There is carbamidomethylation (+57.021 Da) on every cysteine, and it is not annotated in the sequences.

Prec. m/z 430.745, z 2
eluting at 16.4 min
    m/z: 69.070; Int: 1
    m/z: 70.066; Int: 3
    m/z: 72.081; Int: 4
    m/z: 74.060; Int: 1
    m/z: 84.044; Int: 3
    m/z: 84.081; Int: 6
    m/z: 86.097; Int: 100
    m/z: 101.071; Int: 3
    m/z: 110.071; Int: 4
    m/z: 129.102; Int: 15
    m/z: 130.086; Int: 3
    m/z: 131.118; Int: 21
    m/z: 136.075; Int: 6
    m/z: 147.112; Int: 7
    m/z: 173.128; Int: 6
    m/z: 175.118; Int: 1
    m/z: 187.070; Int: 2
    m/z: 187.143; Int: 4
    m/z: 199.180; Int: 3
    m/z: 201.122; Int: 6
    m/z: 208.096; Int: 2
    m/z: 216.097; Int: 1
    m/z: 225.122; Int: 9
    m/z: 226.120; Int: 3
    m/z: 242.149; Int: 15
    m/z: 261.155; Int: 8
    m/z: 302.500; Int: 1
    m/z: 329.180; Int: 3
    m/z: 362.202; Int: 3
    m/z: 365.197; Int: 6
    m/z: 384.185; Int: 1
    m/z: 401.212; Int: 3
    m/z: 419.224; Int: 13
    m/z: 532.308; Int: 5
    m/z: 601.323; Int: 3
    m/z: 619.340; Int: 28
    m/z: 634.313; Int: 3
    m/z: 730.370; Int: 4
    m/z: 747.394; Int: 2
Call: IQSIGTNK (high)
Mods: none | Chemical formula: C36H65N11O13 | Monoisotopic mass: 859.4763 Da | Matched intensity: 81% | Backbone bonds with an ion: 7 of 7 | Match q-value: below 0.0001
Annotation:
    m/z: 69.070; Int: 1 n/a
    m/z: 70.066; Int: 3 n/a
    m/z: 72.081; Int: 4 n/a
    m/z: 74.060; Int: 1 imm. T
    m/z: 84.044; Int: 3 imm. Q-NH3
    m/z: 84.081; Int: 6 imm. K-NH3
    m/z: 86.097; Int: 100 imm. L/I
    m/z: 101.071; Int: 3 imm. Q
    m/z: 110.071; Int: 4 n/a
    m/z: 129.102; Int: 15 y1-H2O
    m/z: 130.086; Int: 3 y1-NH3
    m/z: 131.118; Int: 21 n/a
    m/z: 136.075; Int: 6 n/a
    m/z: 147.112; Int: 7 y1
    m/z: 173.128; Int: 6 SI-CO internal
    m/z: 175.118; Int: 1 n/a
    m/z: 187.070; Int: 2 n/a
    m/z: 187.143; Int: 4 n/a
    m/z: 199.180; Int: 3 n/a
    m/z: 201.122; Int: 6 SI internal
    m/z: 208.096; Int: 2 n/a
    m/z: 216.097; Int: 1 QS internal
    m/z: 225.122; Int: 9 b2-NH3
    m/z: 226.120; Int: 3 n/a
    m/z: 242.149; Int: 15 b2
    m/z: 261.155; Int: 8 y2
    m/z: 302.500; Int: 1 n/a
    m/z: 329.180; Int: 3 b3
    m/z: 362.202; Int: 3 y3
    m/z: 365.197; Int: 6 y7-H2O++
    m/z: 384.185; Int: 1 n/a
    m/z: 401.212; Int: 3 y4-H2O
    m/z: 419.224; Int: 13 y4
    m/z: 532.308; Int: 5 y5
    m/z: 601.323; Int: 3 y6-H2O
    m/z: 619.340; Int: 28 y6
    m/z: 634.313; Int: 3 n/a
    m/z: 730.370; Int: 4 y7-NH3
    m/z: 747.394; Int: 2 y7

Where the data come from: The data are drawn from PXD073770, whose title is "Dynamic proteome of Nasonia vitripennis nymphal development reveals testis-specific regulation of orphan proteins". Organism: Nasonia vitripennis. Digest: trypsin. Tandem mass spectra were obtained on Q Exactive HF.